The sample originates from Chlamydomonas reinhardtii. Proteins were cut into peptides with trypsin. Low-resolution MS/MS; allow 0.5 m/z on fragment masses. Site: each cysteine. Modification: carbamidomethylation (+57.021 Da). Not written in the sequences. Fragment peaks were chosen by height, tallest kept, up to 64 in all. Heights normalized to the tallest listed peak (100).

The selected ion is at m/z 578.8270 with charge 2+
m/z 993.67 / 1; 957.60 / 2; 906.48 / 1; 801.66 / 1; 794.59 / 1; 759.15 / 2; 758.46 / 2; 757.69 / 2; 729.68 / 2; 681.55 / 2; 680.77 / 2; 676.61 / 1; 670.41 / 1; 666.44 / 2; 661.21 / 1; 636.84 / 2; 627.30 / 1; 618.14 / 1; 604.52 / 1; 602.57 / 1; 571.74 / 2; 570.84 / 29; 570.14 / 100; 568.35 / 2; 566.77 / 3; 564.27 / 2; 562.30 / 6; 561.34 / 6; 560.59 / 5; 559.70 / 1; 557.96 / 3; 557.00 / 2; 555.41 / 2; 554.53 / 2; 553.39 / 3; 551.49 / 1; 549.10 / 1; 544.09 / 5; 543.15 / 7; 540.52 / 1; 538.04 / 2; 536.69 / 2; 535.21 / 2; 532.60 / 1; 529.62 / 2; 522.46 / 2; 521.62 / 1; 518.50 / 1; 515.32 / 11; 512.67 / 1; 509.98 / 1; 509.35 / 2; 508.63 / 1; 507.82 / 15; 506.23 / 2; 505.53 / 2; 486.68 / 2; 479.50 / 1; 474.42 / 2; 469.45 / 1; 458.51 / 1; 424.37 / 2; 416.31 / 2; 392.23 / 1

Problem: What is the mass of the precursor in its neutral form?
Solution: 1155.639 Da = 2 × (m/z − 1.00728).

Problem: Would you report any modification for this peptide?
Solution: No, nothing to report.

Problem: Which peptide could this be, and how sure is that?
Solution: {"QAYQLHGVLK": "99%"}

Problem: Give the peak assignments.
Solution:
- y5, 553.39
- prec-H2O^2, 570.14
- y6, 666.44

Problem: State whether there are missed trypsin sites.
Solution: It has none.

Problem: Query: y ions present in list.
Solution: y5 and y6.

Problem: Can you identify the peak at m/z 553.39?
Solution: Ion y5 is the peak at m/z 553.39: the last 5 residues (HGVLK), charge 1+.